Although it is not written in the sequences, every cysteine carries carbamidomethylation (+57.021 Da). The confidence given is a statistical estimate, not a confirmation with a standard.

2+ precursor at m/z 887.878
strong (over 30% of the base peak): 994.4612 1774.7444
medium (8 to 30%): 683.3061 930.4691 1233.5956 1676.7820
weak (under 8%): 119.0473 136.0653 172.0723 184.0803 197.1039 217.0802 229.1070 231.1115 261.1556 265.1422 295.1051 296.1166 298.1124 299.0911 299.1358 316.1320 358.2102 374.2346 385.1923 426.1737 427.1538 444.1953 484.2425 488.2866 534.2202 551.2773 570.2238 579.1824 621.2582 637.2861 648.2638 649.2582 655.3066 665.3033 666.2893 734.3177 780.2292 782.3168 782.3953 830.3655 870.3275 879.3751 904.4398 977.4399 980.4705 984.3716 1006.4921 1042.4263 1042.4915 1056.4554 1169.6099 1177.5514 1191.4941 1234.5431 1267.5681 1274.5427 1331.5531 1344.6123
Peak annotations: 1774.7444 [precursor], 994.4612 [y8], 683.3061 [b8-H3PO4], 1233.5956 [y11-H3PO4], 930.4691 [y8-CH4SO], 782.3953 [y6], 879.3751 [precursor-NH3^2], 488.2866 [y4], 666.2893 [y11^2], 261.1556 [y2], 570.2238 [b7-H3PO4], 977.4399 [y8-NH3], 1331.5531 [y11], 374.2346 [y3], 427.1538 [b5-NH3], 426.1737 [b5-H2O], 734.3177 [int PDFM(+15.99)NL], 298.1124 [b4-H2O], 1267.5681 [y11-CH4SO], 1274.5427 [y10], 172.0723 [b2]
Top hit: NGGSQGS(+79.97)IPDFM(+15.99)NLNK [almost certain, 99%]
Modified residues: phosphorylation on S7 and oxidation on M12 | Explained intensity: 67% | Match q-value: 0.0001 | Measured neutral mass: 1773.741 Da

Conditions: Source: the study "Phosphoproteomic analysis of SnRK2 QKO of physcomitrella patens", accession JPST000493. Recorded for this sample: organism: Physcomitrella patens. The digestion used trypsin. Spectra were acquired on TripleTOF 5600.